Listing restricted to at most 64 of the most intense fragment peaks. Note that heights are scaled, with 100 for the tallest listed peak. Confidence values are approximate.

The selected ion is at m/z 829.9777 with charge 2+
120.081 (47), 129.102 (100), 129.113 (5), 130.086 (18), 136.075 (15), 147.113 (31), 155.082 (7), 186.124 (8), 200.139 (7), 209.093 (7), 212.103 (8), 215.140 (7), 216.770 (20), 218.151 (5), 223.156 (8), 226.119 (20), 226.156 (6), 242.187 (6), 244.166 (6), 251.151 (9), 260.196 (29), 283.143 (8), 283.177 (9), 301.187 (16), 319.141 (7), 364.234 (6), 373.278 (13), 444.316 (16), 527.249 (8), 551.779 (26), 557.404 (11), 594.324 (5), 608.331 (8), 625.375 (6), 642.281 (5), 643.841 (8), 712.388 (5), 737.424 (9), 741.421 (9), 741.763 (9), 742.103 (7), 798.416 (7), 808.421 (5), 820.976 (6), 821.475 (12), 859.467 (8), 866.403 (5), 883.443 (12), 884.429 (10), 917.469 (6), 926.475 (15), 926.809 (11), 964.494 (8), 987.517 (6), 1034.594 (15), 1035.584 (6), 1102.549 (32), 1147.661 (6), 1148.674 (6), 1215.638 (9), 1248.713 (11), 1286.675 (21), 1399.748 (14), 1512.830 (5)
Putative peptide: KGPQTLSFQDIALLK
Probability correct: 0.99
PTMs: none | Elemental formula: C76H127N19O22 | Calculated monoisotopic mass: 1657.9403 Da | Bond coverage: 13 of 14 | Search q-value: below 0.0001 | Protein's organism: Mus musculus | Observed mass: 1657.941 Da | Residues whose order the peaks leave open: K1-G2
Ion assignments: 147.11 (y1); 260.20 (y2); 373.28 (y3); 444.32 (y4); 557.40 (y5); 1034.59 (y9); 1147.66 (y10); 1248.71 (y11); 737.42 (y13++); 186.12 (b2); 283.18 (b3); 625.38 (b6); 712.39 (b7); 859.47 (b8); 987.52 (b9); 1102.55 (b10); 551.78 (b10++); 1215.64 (b11); 608.33 (b11++); 1286.68 (b12); 643.84 (b12++); 1399.75 (b13); 1512.83 (b14); 129.10 (y1-H2O); 130.09 (y1-NH3); 242.19 (y2-H2O); 820.98 (prec-H2O++); 821.48 (prec-NH3++); 155.08 (int. GP); 215.14 (int. TL); 226.12 (int. PQ); 120.08 (imm(F))

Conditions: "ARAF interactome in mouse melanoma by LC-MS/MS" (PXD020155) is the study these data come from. The sample material stems from Mus musculus. The sample: strain: NRAS-mutated mouse melanoma cells; material: cultured melanoma cells; medium: HAM F-12 with 10% fetal bovine serum; extract: anti-ARAF immunoprecipitation, on-bead tryptic digest. The protein sample was treated with trypsin for digestion. Spectra were acquired by HCD fragmentation; the instrument was Q Exactive HF-X.